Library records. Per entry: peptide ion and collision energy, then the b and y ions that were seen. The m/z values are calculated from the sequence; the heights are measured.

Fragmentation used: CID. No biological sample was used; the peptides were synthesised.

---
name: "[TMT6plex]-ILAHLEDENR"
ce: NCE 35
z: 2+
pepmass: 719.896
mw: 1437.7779
MZ: [289.16,343.25,389.26,418.20,453.78,456.34,511.30,527.38,533.23,548.77,575.82,632.84,662.27,664.43,775.36,777.52,906.56,912.42,983.45,1021.59,1096.54,1150.63,1264.67]
h: [42,46,2,65,6,51,18,53,35,4,11,16,16,39,26,24,36,56,61,100,75,40,12]
label: ["y2","b1","b5++","y3","b6++","b2","b7++","b3","y4","y9++","b8++","b9++","y5","b4","y6","b5","b6","y7","y8","b7","y9","b8","b9"]

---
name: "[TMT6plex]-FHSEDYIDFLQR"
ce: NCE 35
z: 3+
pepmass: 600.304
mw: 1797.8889
MZ: [175.12,257.65,301.17,303.18,365.69,377.24,416.26,423.20,477.76,504.73,514.30,535.27,561.28,563.33,618.79,643.31,678.36,692.32,711.84,730.37,748.87,791.44,812.90,845.40,954.50,1008.46,1069.53]
h: [2,3,7,5,18,5,12,73,3,100,16,2,32,26,45,2,77,11,2,7,7,30,4,6,12,6,8]
label: ["y1","b2++","b3++","y2","b4++","b1","y3","b5++","y7++","b6++","b2","y8++","b7++","y4","b8++","y10++","y5","b9++","y11++","b4","b10++","y6","b11++","b5","y7","b6","y8"]

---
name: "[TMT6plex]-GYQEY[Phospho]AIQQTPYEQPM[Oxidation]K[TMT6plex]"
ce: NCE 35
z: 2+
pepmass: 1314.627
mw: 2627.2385
MZ: [376.28,450.26,578.31,619.82,620.36,707.36,747.88,748.42,877.47,950.39,1021.42,1040.53,1134.51,1137.58,1238.63,1262.57,1366.69,1390.62,1491.67,1494.75,1607.83,1678.87,1751.79,1880.83,1921.90]
h: [5,4,11,2,39,14,1,14,9,18,25,4,67,100,39,41,12,51,18,24,8,7,10,23,4]
label: ["y1","b2","b3","y8++","y3","b4","y10++","y4","y5","b5","b6","y6","b7","y7","y8","b8","y9","b9","b10","y10","y11","y12","b12","b13","y13"]

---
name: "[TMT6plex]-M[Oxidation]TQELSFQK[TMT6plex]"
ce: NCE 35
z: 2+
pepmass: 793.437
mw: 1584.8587
MZ: [376.28,504.33,651.40,735.35,738.43,848.44,851.52,980.56,1108.62,1209.67,1210.60]
h: [67,33,67,33,100,33,100,33,33,67,67]
label: ["y1","y2","y3","b4","y4","b5","y5","y6","y7","y8","b8"]

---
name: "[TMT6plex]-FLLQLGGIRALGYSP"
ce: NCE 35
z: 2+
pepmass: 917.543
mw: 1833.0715
MZ: [377.24,490.32,603.41,607.31,614.39,649.91,706.45,729.43,731.47,734.96,763.41,816.50,844.55,860.01,876.49,901.57,933.52,958.59,990.54,1071.68,1103.62,1227.78,1231.68,1344.76,1411.90,1457.85,1468.92,1631.98]
h: [14,12,18,1,10,5,15,2,23,14,5,48,24,100,4,7,3,7,19,5,14,2,15,14,2,9,1,2]
label: ["b1","b2","b3","y6","b9++","b10++","b11++","y14++","b4","b12++","y7","b13++","b5","b14++","y8","b6","y9","b7","y10","b8","y11","b9","y12","y13","b11","y14","b12","b13"]

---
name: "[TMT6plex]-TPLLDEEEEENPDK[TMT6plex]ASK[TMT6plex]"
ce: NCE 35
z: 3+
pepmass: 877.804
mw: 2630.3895
MZ: [331.22,376.28,446.31,463.31,503.82,534.34,541.35,552.34,609.37,654.44,673.89,738.41,769.47,802.93,867.45,891.60,898.51,931.97,989.49,1006.63,1027.55,1046.03,1049.53,1085.05,1102.57,1103.68,1128.57,1151.10,1156.59,1217.73,1285.64,1346.77,1414.68,1475.81,1528.72,1604.85,1740.80]
h: [15,6,67,8,2,9,5,37,26,9,17,15,31,12,6,10,5,27,15,2,7,10,10,9,4,15,5,100,6,5,6,2,7,1,6,1,11]
label: ["b1","y1","y4++","y2","y5++","y3","b3","y6++","y7++","b4","y8++","y9++","b5","y10++","y11++","y4","b6","y12++","y13++","y5","b7","y14++","b14++","b15++","y15++","y6","b16++","y16++","b8","y7","b9","y8","b10","y9","b11","y10","b13"]

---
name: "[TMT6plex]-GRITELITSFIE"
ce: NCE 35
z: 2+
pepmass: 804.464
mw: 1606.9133
MZ: [261.14,443.29,450.28,506.82,556.38,557.35,596.29,600.86,657.42,661.37,674.40,709.38,730.94,786.47,822.46,899.55,951.50,1012.64,1113.68,1200.71,1347.78]
h: [2,1,3,6,3,8,3,36,9,5,98,11,100,35,2,9,2,15,6,4,8]
label: ["y2","b2","b6++","b7++","b3","b8++","y5","b9++","b4","y11++","b10++","y6","b11++","b5","y7","b6","y8","b7","b8","b9","b10"]

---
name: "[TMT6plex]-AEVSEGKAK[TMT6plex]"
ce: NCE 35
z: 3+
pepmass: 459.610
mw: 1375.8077
MZ: [188.64,288.21,301.21,316.72,376.28,381.24,424.76,430.25,447.31,465.76,474.29,501.28,529.32,538.81,575.41,616.35,632.43,745.39,761.47,802.41,848.50,930.51]
h: [1,7,3,49,37,19,15,37,100,2,20,16,24,5,9,47,16,48,5,21,1,1]
label: ["y1++","y3++","b1","y4++","y1","y5++","y6++","b2","y2","b7++","y7++","b8++","b3","y8++","y3","b4","y4","b5","y5","b6","y6","b7"]

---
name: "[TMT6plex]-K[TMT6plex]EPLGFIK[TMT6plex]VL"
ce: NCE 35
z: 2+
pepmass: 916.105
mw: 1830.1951
MZ: [424.79,492.32,565.85,587.43,588.43,622.89,701.51,716.47,801.02,813.52,848.58,850.56,905.60,926.61,983.63,1018.69,1115.74,1130.70,1243.78,1244.78]
h: [1,1,3,19,13,2,5,30,100,2,3,33,4,5,4,1,35,10,10,17]
label: ["y5++","b5++","b6++","b1","y3","y9++","y4","b2","b8++","b3","y5","b9++","y6","b4","b5","y7","y8","b6","b7","y9"]

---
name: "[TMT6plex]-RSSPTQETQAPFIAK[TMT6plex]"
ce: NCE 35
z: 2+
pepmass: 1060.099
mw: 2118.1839
MZ: [376.28,386.27,447.31,473.30,502.31,558.80,560.34,617.36,622.83,657.39,658.34,707.47,731.91,758.44,780.44,804.52,823.95,836.95,872.46,875.56,886.49,1003.61,1015.54,1104.66,1116.58,1233.70,1244.64,1315.68,1361.76,1412.73,1462.81,1559.86,1646.90,1672.89,1733.93,1743.92]
h: [44,6,41,5,2,5,26,4,8,3,14,11,2,7,24,100,1,25,19,37,16,7,46,35,10,6,32,69,8,4,4,34,15,35,10,46]
label: ["y1","b1","y2","b2","y7++","b8++","b3","y9++","b9++","b4","b10++","y4","y11++","b5","y12++","y5","y13++","b13++","b14++","y6","b6","y7","b7","y8","b8","y9","b9","b10","y10","b11","y11","y12","y13","b13","y14","b14"]